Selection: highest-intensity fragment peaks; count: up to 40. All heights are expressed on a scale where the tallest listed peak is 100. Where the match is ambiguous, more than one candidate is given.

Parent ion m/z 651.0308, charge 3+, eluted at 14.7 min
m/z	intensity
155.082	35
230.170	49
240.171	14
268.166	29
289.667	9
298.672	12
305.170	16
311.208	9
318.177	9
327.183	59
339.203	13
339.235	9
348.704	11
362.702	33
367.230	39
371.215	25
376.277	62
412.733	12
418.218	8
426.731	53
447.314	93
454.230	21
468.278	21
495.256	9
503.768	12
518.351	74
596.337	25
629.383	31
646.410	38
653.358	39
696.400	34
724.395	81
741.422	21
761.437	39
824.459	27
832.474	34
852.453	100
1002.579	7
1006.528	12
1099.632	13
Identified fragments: 376.28 y1 +K(tmt), 447.31 y2 +A, 518.35 y3 +A, 646.41 y4 +Q, 761.44 y5 +D, 832.47 y6 +A, 1002.58 y8 +GL, 1099.63 y9 +P, 367.23 b1 +(tmt)-H, 468.28 b2 +T, 596.34 b3 +Q, 298.67 b3^2+, 653.36 b4 +G, 327.18 b4^2+, 724.40 b5 +A, 362.70 b5^2+, 852.45 b6 +Q, 426.73 b6^2+, 1006.53 b8 +PG, 503.77 b8^2+, 629.38 y4-NH3, 289.67 b3-H2O^2+, 318.18 b4-H2O^2+, 418.22 b6-NH3^2+, 495.26 b8-NH3^2+, 339.24 a1, 696.40 a5, 824.46 a6, 155.08 int(PG), 268.17 int(PGL), 339.20 int(PGLA), 454.23 int(PGLAD), 230.17 cleaved tag
ID: (tmt)-HTQGAQPGLADQAAK(tmt) (prob. 0.99)
Molecular formula: C78[13C]8H141N23[15N]2O26 | Monoisotopic mass: 1950.0689 Da | Precursor mass error: +0.9 ppm | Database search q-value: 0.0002 | Observed mass: 1950.071 Da | Order not shown by the fragments: none

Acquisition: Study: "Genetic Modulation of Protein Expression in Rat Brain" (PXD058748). Sample from Rattus norvegicus. The sample: material: whole brain. Proteins were cut into peptides with trypsin. How were the spectra acquired? On Orbitrap Fusion, using HCD.